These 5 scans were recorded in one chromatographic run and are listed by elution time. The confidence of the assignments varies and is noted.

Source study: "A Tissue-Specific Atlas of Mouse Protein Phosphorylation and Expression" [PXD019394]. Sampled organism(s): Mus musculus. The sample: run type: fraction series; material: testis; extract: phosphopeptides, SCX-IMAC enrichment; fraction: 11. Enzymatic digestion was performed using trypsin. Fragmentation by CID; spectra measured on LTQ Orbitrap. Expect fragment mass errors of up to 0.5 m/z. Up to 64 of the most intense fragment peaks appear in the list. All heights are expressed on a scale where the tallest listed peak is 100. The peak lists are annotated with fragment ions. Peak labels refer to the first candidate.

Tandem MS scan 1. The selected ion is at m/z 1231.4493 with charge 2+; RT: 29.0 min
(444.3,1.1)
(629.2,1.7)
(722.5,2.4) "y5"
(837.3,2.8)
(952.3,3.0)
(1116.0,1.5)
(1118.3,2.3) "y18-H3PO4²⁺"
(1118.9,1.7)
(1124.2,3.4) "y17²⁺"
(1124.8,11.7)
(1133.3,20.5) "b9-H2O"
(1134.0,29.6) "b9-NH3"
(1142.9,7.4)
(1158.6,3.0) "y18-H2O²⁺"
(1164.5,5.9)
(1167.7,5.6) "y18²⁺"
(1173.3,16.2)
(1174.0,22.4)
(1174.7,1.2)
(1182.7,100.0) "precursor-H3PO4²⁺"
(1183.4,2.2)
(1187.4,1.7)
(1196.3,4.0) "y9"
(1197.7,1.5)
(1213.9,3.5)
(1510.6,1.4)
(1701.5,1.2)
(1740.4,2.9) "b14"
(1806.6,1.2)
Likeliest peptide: KSLDS[Phospho]DES[Phospho]EDEDDDYQQKR (favoured); or KS[Phospho]LDSDES[Phospho]EDEDDDYQQKR (outside chance); or KS[Phospho]LDS[Phospho]DESEDEDDDYQQKR (outside chance)

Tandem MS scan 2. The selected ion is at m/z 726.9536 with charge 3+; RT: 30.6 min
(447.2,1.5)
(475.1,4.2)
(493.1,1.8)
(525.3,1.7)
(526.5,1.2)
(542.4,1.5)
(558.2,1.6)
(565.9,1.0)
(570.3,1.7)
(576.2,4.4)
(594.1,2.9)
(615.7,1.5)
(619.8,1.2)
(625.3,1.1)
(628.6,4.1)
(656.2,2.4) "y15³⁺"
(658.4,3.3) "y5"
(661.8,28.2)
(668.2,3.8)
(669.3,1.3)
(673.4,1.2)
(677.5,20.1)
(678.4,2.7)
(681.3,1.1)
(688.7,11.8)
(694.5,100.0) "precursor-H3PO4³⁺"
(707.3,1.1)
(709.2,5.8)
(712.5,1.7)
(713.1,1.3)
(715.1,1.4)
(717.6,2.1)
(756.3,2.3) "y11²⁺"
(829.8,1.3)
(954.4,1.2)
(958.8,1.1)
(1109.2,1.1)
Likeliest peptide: GRTAS[Phospho]DS[Phospho]DEQQWPEEKR (uncertain); or GRT[Phospho]ASDS[Phospho]DEQQWPEEKR (uncertain)

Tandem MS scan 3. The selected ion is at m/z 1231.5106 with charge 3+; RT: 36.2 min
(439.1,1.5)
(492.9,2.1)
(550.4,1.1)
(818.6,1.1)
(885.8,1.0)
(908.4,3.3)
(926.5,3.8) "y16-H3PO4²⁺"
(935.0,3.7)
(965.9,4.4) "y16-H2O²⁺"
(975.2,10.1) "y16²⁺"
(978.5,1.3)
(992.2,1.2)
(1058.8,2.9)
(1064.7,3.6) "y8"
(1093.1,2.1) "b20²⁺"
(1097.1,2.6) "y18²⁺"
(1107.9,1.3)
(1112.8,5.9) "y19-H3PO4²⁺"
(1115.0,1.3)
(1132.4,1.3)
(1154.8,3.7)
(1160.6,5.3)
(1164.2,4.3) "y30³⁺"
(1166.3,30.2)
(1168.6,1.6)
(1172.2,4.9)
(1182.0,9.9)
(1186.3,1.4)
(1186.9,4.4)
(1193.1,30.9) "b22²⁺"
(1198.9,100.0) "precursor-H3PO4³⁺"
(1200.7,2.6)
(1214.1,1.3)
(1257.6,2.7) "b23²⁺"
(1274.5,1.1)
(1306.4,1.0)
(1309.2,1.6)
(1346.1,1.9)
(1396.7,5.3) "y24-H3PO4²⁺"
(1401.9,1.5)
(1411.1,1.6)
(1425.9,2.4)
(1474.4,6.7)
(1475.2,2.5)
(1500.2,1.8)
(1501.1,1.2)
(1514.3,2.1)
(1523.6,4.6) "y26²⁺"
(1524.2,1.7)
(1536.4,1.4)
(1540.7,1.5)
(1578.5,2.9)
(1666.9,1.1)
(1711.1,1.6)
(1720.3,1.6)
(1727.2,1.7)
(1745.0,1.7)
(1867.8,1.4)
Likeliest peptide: SDAEEDGVTGS[Phospho]QDEEDSKPKAEEDEILNRS[Phospho]PR (uncertain); or SDAEEDGVT[Phospho]GSQDEEDSKPKAEEDEILNRS[Phospho]PR (outside chance); or SDAEEDGVTGSQDEEDS[Phospho]KPKAEEDEILNRS[Phospho]PR (outside chance)

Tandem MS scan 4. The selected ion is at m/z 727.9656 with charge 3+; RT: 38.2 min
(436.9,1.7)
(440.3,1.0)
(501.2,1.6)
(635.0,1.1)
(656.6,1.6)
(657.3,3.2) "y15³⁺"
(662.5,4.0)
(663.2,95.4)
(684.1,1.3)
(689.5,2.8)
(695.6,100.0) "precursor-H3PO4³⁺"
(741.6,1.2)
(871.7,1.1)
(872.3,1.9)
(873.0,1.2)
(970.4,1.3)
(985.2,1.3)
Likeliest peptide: RGLLYDS[Phospho]S[Phospho]EEDEERPAR (favoured); or RGLLY[Phospho]DS[Phospho]SEEDEERPAR (outside chance); or RGLLY[Phospho]DSS[Phospho]EEDEERPAR (outside chance)

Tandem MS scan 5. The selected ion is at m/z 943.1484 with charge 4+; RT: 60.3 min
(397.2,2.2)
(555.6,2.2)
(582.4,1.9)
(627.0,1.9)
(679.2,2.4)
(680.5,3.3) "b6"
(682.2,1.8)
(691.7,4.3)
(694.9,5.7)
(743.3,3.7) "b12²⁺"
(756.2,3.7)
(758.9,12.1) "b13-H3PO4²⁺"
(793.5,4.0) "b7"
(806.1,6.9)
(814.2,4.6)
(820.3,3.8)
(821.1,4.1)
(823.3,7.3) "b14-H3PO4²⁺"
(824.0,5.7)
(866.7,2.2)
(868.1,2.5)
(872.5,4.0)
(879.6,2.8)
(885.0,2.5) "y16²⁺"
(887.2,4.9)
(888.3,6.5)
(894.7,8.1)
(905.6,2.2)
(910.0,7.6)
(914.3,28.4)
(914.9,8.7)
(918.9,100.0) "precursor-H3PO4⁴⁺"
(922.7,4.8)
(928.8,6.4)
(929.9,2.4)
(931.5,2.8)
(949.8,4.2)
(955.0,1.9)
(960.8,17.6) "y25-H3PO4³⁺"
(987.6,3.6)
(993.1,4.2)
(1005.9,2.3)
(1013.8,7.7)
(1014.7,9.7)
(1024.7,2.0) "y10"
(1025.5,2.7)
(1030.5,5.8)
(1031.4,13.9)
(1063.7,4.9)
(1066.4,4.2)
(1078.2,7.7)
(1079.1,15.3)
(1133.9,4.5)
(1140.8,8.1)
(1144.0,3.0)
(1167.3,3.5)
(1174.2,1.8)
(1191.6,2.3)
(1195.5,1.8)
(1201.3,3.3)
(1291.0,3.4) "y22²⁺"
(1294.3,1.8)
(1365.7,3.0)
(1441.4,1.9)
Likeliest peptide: NHTPMVINS[Phospho]DT[Phospho]DEEEEEEEEEVSAALTLAHLK (uncertain); or NHT[Phospho]PMVINS[Phospho]DTDEEEEEEEEEVSAALTLAHLK (outside chance); or NHT[Phospho]PMVINSDT[Phospho]DEEEEEEEEEVSAALTLAHLK (outside chance)